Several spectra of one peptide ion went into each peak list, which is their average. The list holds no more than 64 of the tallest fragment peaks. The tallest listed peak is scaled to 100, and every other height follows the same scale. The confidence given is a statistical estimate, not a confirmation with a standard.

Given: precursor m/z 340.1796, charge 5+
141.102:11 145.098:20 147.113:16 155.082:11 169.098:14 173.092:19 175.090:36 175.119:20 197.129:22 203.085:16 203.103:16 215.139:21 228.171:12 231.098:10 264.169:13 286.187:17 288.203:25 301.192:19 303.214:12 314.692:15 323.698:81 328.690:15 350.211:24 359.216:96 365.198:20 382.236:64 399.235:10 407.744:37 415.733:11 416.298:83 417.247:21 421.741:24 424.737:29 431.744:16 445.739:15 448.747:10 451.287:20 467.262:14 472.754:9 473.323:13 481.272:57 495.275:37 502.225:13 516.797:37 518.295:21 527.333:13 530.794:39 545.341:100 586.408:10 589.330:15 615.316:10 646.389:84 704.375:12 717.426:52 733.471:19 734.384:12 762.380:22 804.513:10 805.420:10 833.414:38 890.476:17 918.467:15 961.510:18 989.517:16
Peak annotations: AT-28 internal 145.098 | y_1 147.113 | AT-18 internal 155.082 | AT internal 173.092 | a_2 203.103 | b_2 231.098 | y_4-18^2 264.169 | y_2-17 286.187 | y_2 303.214 | y_5-18^2 314.692 | y_5^2 323.698 | y_6-18^2 350.211 | y_6^2 359.216 | ELR internal 399.235 | y_3 416.298 | b_4 502.225 | y_4-18 527.333 | y_4 545.341 | y_10-18^2 589.330 | b_5 615.316 | y_5 646.389 | y_6 717.426 | a_6 734.384 | b_6 762.380 | a_7 805.420 | b_7 833.414 | y_8-17 918.467
Possible peptides:
- ETDRLFAM[Oxidation]ATELRK, probability 0.99
PTMs: oxidation on M8; From protein: 3-phosphoshikimate 1-carboxyvinyltransferase (aroA, P0A6D3); Residues: 341-354; Protein's organism: Escherichia coli

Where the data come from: The material is from Escherichia coli. The data were collected using HCD fragmentation.